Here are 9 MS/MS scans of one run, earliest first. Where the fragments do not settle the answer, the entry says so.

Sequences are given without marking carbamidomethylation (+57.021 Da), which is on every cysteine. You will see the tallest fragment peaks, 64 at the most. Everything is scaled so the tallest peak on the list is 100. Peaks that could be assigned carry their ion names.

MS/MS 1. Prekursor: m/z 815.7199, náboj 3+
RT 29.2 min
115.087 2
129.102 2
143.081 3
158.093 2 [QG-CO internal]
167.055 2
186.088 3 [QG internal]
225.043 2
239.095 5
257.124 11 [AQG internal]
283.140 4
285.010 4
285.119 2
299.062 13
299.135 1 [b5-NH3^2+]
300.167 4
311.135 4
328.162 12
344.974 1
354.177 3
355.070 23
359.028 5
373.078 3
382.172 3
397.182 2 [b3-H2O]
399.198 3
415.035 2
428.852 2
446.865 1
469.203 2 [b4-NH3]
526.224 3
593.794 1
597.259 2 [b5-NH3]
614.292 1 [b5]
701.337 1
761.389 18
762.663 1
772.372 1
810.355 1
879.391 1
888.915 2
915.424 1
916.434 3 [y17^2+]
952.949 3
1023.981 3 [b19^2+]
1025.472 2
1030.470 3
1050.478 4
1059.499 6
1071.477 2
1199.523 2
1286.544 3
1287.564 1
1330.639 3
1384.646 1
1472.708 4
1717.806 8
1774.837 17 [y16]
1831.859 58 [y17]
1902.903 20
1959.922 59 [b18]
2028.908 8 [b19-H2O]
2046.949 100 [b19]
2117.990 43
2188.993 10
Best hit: REEAQGWM(+15.99)GQAVQGGTRTSRSH
Probability: 0.60
Other contenders: NAAAAISQAIKNECEGDLAEAMPA (prob. 0.15); none of these (prob. 0.25)

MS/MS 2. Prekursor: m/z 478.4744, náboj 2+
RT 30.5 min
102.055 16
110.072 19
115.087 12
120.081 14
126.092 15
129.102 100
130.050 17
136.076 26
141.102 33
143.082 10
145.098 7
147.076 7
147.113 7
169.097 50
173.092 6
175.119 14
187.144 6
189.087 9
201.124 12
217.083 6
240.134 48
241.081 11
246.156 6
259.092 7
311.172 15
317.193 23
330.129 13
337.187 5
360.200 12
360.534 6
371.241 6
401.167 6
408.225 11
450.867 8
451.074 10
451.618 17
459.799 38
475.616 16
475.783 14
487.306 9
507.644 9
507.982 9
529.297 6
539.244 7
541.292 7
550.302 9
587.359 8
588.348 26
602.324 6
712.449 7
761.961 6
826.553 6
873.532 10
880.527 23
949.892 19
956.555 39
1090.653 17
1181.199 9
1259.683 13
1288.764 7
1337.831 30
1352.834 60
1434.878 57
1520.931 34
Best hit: unidentified

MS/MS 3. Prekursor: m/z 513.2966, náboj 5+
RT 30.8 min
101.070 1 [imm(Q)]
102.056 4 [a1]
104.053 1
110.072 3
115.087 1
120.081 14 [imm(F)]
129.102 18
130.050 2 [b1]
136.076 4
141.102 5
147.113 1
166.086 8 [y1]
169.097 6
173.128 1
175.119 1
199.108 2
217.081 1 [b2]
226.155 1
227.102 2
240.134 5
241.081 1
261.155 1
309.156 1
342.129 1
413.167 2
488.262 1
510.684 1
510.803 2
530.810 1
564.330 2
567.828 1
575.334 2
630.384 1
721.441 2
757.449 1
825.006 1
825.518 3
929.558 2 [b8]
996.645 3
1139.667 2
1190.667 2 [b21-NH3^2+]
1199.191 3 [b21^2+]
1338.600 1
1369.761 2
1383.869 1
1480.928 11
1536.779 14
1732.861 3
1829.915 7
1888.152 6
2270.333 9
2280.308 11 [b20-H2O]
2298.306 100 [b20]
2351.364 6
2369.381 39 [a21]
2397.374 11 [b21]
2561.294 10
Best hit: (+42.01)-SSKRAKTKTTKKRPQRATSNVF
Probability: 0.90
Chemical formula: C109H192N38O33; Explained intensity: 56%

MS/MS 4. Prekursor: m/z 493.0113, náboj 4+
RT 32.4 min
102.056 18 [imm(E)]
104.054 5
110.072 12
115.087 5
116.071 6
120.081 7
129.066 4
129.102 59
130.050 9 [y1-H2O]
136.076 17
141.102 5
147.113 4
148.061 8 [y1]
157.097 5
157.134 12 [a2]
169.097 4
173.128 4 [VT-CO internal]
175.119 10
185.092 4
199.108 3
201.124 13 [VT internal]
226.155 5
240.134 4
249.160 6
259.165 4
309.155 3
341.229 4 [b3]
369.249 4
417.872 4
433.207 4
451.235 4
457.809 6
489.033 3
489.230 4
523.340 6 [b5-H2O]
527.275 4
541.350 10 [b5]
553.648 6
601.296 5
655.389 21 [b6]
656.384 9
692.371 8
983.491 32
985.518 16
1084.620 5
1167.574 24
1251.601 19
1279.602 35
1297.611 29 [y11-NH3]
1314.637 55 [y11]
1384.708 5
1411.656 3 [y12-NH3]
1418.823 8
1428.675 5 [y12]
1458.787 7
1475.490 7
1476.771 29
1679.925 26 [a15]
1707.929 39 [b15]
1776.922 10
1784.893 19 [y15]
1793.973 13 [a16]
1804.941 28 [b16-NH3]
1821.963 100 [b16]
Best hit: AIRVTNPNARLRSEENE
Probability: 0.90
Chemical formula: C80H137N29O29; Explained intensity: 50%; Taxon: Mus musculus

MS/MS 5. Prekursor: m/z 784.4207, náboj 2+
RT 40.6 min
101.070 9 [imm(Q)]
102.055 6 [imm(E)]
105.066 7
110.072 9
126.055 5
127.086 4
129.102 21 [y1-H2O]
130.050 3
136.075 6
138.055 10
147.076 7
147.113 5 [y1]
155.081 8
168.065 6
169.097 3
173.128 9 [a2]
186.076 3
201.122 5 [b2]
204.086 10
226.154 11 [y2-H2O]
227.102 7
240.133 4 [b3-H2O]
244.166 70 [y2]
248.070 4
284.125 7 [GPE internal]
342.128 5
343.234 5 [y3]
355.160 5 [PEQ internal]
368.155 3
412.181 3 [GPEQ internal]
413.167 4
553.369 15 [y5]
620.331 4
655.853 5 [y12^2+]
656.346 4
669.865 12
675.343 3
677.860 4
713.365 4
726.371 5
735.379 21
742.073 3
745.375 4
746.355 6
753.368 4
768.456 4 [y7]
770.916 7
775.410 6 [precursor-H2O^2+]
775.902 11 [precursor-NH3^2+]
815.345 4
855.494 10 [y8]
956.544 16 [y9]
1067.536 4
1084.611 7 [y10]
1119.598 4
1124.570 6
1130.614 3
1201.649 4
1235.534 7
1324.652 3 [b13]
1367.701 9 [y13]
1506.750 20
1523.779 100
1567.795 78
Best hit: SLGPEQTSSQPLVPK
Probability: 0.99
Chemical formula: C68H114N18O24; Explained intensity: 37%; Taxon: Mus musculus

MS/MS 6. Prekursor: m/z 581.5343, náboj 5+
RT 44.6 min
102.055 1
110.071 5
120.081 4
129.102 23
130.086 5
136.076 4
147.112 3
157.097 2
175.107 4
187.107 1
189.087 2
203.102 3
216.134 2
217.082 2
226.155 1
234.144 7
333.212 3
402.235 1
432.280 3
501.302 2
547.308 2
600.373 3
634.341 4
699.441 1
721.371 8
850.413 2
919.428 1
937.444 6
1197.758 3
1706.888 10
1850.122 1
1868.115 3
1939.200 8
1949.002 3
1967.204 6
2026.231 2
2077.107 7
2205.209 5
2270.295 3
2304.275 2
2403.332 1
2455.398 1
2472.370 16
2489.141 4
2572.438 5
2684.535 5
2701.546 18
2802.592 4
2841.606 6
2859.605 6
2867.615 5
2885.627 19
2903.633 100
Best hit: no peptide assigned

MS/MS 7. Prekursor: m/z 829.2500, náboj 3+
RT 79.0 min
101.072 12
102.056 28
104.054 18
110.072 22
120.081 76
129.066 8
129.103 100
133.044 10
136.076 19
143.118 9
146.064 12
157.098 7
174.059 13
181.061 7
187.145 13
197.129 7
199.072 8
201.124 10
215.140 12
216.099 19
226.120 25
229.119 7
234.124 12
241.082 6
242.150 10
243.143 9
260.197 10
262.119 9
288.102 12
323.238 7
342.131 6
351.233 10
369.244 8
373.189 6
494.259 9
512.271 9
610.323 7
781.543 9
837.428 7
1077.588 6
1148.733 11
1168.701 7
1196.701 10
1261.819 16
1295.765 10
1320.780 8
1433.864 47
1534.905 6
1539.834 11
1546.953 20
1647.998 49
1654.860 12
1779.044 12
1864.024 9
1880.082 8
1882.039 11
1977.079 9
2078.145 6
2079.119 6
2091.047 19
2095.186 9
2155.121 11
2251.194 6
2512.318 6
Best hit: not identified

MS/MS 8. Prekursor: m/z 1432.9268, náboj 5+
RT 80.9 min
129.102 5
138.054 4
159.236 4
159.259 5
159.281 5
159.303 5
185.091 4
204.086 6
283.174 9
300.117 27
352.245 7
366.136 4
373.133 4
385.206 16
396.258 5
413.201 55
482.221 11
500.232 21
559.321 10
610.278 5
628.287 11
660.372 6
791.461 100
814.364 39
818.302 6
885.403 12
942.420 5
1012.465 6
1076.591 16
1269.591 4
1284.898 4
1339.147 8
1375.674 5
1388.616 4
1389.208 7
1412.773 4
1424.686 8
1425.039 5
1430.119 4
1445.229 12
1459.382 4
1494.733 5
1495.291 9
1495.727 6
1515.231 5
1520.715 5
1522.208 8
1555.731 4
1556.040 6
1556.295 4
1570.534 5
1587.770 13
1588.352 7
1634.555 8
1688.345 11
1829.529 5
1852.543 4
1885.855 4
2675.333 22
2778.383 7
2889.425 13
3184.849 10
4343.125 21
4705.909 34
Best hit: no peptide assigned

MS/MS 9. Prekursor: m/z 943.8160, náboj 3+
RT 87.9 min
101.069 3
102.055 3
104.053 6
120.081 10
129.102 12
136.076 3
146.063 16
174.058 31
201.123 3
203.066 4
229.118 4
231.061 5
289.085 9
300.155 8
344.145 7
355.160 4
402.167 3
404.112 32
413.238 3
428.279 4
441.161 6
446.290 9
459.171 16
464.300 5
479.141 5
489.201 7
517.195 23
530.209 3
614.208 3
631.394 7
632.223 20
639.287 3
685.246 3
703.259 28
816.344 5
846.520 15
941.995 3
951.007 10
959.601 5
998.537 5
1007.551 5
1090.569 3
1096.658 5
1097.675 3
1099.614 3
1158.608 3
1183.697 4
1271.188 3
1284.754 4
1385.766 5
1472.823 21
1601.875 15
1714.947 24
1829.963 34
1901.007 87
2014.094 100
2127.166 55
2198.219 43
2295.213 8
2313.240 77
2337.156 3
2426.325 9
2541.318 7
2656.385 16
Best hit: unassigned

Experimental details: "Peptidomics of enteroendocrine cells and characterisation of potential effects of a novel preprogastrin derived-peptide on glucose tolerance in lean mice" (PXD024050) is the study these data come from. The sample is from Mus musculus. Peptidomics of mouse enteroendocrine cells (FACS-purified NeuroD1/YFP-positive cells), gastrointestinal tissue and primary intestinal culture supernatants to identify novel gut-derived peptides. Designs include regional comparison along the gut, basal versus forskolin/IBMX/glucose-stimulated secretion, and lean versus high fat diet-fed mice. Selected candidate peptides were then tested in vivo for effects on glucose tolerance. The analysis was done without digesting the sample with a protease. Instrument = Q Exactive.